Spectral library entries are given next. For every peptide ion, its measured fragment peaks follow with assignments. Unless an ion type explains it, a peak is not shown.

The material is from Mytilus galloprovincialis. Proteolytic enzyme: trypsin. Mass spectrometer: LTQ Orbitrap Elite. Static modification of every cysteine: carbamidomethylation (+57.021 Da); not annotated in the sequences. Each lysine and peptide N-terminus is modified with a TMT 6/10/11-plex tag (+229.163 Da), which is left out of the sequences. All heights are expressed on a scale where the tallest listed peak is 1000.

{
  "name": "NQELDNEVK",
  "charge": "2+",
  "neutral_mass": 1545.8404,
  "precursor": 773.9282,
  "peaks": [[230.170,1000,"tag ion"],[316.220,94,"a1"],[344.213,253,"b1"],[376.276,507,"y1"],[444.277,104,"a2"],[472.271,217,"b2"],[475.345,162,"y2"],[573.319,175,"a3"],[601.315,437,"b3"],[604.385,99,"y3"],[714.399,119,"b4"],[718.431,427,"y4"],[811.411,60,"b5-18"],[812.395,71,"b5-17"],[829.424,585,"b5"],[833.460,172,"y5"],[926.443,74,"b6-17"],[943.463,266,"b6"],[946.541,104,"y6"],[1044.511,125,"a7"],[1072.510,458,"b7"],[1075.583,117,"y7"],[1171.580,262,"b8"],[1186.617,75,"y8-17"]]
}
Posterior probability: 99%

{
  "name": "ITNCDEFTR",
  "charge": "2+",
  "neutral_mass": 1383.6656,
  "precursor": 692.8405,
  "peaks": [[102.055,49,"immonium E"],[112.087,45,"immonium R-17"],[120.081,347,"immonium F"],[133.043,58,"immonium C(cam)"],[158.093,94,"y1-17"],[175.119,421,"y1"],[230.170,1000,"tag ion"],[259.140,158,"y2-17"],[276.167,33,"y2"],[315.259,245,"a1"],[343.254,232,"b1"],[376.128,26,"int. TNC"],[390.109,44,"int. NCD"],[405.108,71,"int. CDE"],[406.207,40,"y3-17"],[423.234,119,"y3"],[444.303,127,"b2"],[491.156,65,"int. TNCD"],[519.152,55,"int. NCDE"],[530.353,43,"a3"],[534.268,36,"y4-18"],[552.278,553,"y4"],[558.345,171,"b3"],[667.303,68,"y5"],[718.372,40,"b4"],[816.379,65,"b5-17"],[827.334,44,"y6"],[833.402,702,"b5"],[924.352,69,"y7-17"],[934.446,199,"a6"],[941.374,92,"y7"],[962.446,471,"b6"],[1042.427,605,"y8"]]
}
Posterior probability: 99%

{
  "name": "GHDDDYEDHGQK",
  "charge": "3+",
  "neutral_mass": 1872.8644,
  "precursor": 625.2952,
  "peaks": [[110.070,1000,"immonium H"],[136.076,291,"immonium Y"],[230.170,567,"tag ion"],[376.275,268,"y1"],[424.250,250,"b2"],[504.334,238,"y2"],[561.356,631,"y3"],[769.331,436,"b5"],[813.440,190,"y5"],[1176.454,682,"b8"]]
}
Posterior probability: 99%

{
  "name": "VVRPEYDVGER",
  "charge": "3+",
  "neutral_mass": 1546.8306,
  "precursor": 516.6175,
  "peaks": [[102.054,169,"immonium E"],[112.087,215,"immonium R-17"],[136.076,298,"immonium Y"],[158.092,276,"y1-17"],[175.119,1000,"y1"],[230.170,681,"tag ion"],[272.124,34,"int. DVG"],[301.243,81,"a1"],[329.239,287,"b1"],[344.157,104,"y3-17"],[361.183,152,"y3"],[428.307,157,"b2"],[443.225,58,"y4-17"],[460.250,701,"y4"],[505.194,83,"int. PEYD"],[567.381,549,"b3-17"],[575.278,200,"y5"],[738.343,407,"y6"],[793.476,226,"b5-17"],[849.371,128,"y7-18"],[867.381,134,"y7"],[964.436,956,"y8"],[1202.571,66,"y10-17"],[1219.605,108,"y10"]]
}
Posterior probability: 99%

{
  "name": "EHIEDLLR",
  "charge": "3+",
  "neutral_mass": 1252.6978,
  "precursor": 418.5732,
  "peaks": [[102.054,27,"immonium E"],[110.071,600,"immonium H"],[158.092,47,"y1-17"],[175.119,310,"y1"],[199.181,51,"int. LL-28"],[227.175,32,"int. LL"],[230.170,272,"tag ion"],[245.077,118,"int. ED"],[271.175,129,"y2-17"],[288.203,80,"y2"],[331.218,254,"a1"],[358.162,95,"int. IED"],[359.213,1000,"b1"],[401.287,376,"y3"],[468.277,408,"a2"],[496.272,866,"b2"],[516.314,238,"y4"],[627.345,158,"y5-18"],[645.356,872,"y5"],[758.440,306,"y6"],[853.426,75,"b5"]]
}
Posterior probability: 99%